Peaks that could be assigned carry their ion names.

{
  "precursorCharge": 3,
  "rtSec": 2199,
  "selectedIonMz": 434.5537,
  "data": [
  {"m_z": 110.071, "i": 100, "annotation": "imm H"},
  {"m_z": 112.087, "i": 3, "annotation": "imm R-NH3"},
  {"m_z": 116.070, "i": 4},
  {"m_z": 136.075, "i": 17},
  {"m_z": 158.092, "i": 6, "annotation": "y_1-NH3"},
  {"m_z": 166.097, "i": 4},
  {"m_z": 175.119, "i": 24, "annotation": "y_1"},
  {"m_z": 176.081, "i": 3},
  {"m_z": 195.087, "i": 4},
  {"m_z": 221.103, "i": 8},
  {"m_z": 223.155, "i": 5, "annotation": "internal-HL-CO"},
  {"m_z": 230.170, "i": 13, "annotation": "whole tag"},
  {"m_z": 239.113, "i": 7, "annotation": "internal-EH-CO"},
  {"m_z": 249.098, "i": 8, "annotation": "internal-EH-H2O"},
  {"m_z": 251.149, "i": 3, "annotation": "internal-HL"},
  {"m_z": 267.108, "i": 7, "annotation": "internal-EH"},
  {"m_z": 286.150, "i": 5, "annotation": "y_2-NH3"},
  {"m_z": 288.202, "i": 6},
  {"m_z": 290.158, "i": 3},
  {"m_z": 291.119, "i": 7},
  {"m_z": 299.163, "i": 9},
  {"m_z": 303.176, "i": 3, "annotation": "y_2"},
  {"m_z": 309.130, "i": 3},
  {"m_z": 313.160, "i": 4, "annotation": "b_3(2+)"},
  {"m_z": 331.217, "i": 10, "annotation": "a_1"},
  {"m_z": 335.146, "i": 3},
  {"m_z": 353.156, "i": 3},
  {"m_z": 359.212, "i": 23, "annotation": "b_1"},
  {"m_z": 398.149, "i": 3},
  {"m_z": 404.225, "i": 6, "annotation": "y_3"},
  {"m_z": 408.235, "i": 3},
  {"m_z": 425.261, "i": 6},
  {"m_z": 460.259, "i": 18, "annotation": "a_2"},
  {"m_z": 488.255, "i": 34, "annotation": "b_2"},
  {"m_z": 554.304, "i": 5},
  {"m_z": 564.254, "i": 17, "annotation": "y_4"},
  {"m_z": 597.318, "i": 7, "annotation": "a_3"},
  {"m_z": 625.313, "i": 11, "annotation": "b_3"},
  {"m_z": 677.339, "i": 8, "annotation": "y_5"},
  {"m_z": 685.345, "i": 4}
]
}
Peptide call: [TMT6plex]-EEHLC[Carbamidomethyl]TQR, near certain, 99%
Mods: a TMT 6/10/11-plex tag on the N-terminus and carbamidomethylation on C5 | Bonds covered: 7 of 7 | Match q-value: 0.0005

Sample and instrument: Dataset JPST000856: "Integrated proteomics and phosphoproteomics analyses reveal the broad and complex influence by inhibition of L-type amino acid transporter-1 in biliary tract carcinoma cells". The analysed material came from Homo sapiens. Proteolytic enzyme: trypsin. Data acquired on Q Exactive.